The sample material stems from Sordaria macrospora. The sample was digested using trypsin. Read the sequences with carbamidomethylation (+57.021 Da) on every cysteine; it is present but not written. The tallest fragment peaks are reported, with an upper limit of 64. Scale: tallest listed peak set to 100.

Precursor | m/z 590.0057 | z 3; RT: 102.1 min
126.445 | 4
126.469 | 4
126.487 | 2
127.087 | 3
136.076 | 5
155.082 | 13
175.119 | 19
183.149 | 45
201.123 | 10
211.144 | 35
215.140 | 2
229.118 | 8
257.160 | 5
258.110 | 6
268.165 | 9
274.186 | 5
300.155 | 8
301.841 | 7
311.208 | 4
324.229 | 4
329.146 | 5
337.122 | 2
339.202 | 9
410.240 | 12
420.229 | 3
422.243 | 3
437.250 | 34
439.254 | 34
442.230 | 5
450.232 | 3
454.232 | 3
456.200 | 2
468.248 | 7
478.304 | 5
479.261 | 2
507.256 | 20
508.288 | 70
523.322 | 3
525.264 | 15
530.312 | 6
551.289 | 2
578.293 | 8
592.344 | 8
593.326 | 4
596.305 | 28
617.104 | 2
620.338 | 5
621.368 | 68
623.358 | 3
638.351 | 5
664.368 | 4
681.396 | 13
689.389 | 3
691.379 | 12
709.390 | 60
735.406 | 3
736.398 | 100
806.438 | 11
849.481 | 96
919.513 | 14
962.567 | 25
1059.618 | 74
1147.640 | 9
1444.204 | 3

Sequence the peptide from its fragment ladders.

The 3+ precursor ion, m/z 590.0057, has neutral mass 1766.995 Da.

We read the y series from the C-terminus, starting from water plus a proton (19.018):
y1 175.119: +156.101 = R
y2 274.186: +99.067 = V
y3 437.250: +163.064 = Y
y4 508.288: +71.038 = A
y5 621.368: +113.080 = L/I
y6 736.398: +115.030 = D
y7 849.481: +113.083 = L/I
y8 962.567: +113.086 = L/I
y9 1059.618: +97.051 = P
Subtracting the last y ion from MH+: 708.38 = residues not identified by this step

Start at 1.007 (a proton) and follow the b series from the N-terminus:
b2 155.082: +154.075 = a gap consistent with G + P
b3 268.165: +113.083 = L/I
b4 339.202: +71.037 = A
b5 410.240: +71.038 = A
b6 525.264: +115.024 = D
b7 596.305: +71.041 = A
b8 709.390: +113.085 = L/I
b9 806.438: +97.048 = P
b10 919.513: +113.075 = L/I
b12 1147.640: +228.127 = a gap consistent with D + L/I, or E + V

Putting the steps together: <154.075>LAADALPLLDLAYVR. This is not a full sequence. Each L may be isoleucine.

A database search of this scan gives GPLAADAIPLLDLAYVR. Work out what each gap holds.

- GP: calculated 154.074, observed 154.075
Calculated mass 1766.993 Da; observed 1766.995 Da.

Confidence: 99%
Matched peaks:
- a2, 127.09
- imm Y, 136.08
- b2, 155.08
- y1, 175.12
- int(PL-CO), 183.15
- int(LD-CO), 201.12
- int(PL), 211.14
- int(LD), 229.12
- y2-NH3, 257.16
- int(AAD), 258.11
- b3, 268.17
- y2, 274.19
- int(DAI), 300.16
- a4, 311.21
- int(IPL), 324.23
- int(AADA), 329.15
- b4, 339.20
- b5, 410.24
- y3-NH3, 420.23
- y3, 437.25
- int(PLLD), 439.25
- int(PLAAD), 468.25
- b6-H2O, 507.26
- y4, 508.29
- b6, 525.26
- y9++, 530.31
- b7-H2O, 578.29
- b7, 596.31
- y5, 621.37
- a8, 681.40
- b8-H2O, 691.38
- b8, 709.39
- y6, 736.40
- b9, 806.44
- y7, 849.48
- b10, 919.51
- y8, 962.57
- y9, 1059.62
- b12, 1147.64